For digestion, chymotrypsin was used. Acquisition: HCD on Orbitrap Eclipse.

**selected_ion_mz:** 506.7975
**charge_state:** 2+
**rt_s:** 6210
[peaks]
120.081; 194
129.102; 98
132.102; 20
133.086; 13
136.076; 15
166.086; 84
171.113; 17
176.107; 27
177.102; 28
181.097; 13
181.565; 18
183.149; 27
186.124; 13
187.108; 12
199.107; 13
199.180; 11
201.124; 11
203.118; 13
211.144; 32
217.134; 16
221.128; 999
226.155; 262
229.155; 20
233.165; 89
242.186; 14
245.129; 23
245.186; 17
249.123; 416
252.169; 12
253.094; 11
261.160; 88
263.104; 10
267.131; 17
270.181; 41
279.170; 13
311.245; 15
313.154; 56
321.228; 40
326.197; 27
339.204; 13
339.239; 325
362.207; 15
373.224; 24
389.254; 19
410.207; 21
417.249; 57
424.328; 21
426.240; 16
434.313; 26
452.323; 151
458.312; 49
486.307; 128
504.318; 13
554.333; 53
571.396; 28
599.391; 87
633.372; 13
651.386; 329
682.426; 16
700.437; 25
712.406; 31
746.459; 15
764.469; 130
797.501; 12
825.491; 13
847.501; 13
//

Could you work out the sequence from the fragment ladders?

The 2+ precursor ion, m/z 506.7975, has neutral mass 1011.580 Da.

Series: y; read from: C-terminus; start: water plus a proton (19.018):
y1 166.086: +147.068 = F
y2 313.154: +147.068 = F
y3 426.240: +113.086 = L/I
y4 554.333: +128.093 = K
y5 651.386: +97.053 = P
y6 764.469: +113.083 = L/I
Subtract the last y ion from the whole peptide (MH+): 248.12 = a mass that would fit F + T

b ladder as read from the N-terminus, with a proton (1.007) as the base:
b2 249.123: +248.116 = a mass that would fit F + T
b3 362.207: +113.084 = L/I
b? 700.437: +338.230 = a stretch of undetermined residues
b? 847.501: +147.064 = F
Interval from the last b ion to the full peptide (MH+ less H2O): 147.08 = F

Sequence with mass gaps: [248.116 Da]LPKLFF. Each L may be isoleucine.

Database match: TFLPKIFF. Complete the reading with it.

248.116 = TF (calculated 248.116)
Its calculated mass is 1011.579 Da, and the precursor gives 1011.580.

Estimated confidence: 99%
Peak identities: 120.08 imm F; 166.09 y1; 183.15 int(LP-28); 211.14 int(LP); 221.13 a2; 226.16 int(PK); 233.17 int(FL-28); 242.19 int(KI); 249.12 b2; 261.16 int(FL); 313.15 y2; 326.20 y5^2; 339.24 int(LPK); 362.21 b3; 389.25 int(KIF); 426.24 y3; 452.32 int(LPKI); 486.31 int(FLPK); 554.33 y4; 651.39 y5; 682.43 b6-18; 700.44 b6; 764.47 y6; 847.50 b7